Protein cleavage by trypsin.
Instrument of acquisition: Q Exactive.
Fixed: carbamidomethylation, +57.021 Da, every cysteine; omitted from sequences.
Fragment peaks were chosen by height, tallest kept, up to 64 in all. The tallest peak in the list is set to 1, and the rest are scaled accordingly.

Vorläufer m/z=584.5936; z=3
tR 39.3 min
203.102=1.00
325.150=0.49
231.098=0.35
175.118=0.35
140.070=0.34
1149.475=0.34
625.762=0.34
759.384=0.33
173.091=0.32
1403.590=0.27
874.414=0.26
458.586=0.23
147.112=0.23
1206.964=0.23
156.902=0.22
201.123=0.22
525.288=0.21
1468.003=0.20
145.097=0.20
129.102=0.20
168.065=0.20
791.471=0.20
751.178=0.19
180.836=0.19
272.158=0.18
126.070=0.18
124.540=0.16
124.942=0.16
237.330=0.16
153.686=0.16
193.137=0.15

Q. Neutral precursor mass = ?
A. 1750.759 Da, calculated as (m/z − 1.00728) × 3.

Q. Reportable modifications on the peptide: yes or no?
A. No, nothing to report.

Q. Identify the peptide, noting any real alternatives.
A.
  TETAVTCDDSFNVHR [99%]

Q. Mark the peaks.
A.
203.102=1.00 [a2]
325.150=0.49 [?]
231.098=0.35 [b2]
175.118=0.35 [y1]
140.070=0.34 [?]
1149.475=0.34 [y9]
625.762=0.34 [y10 2+]
759.384=0.33 [y6]
173.091=0.32 [internal TA]
1403.590=0.27 [y12-NH3]
874.414=0.26 [y7]
458.586=0.23 [?]
147.112=0.23 [?]
1206.964=0.23 [?]
156.902=0.22 [?]
201.123=0.22 [internal VT]
525.288=0.21 [y4]
1468.003=0.20 [?]
145.097=0.20 [internal TA-CO]
129.102=0.20 [?]
168.065=0.20 [?]
791.471=0.20 [?]
751.178=0.19 [?]
180.836=0.19 [?]
272.158=0.18 [internal TAV]
126.070=0.18 [?]
124.540=0.16 [?]
124.942=0.16 [?]
237.330=0.16 [?]
153.686=0.16 [?]
193.137=0.15 [?]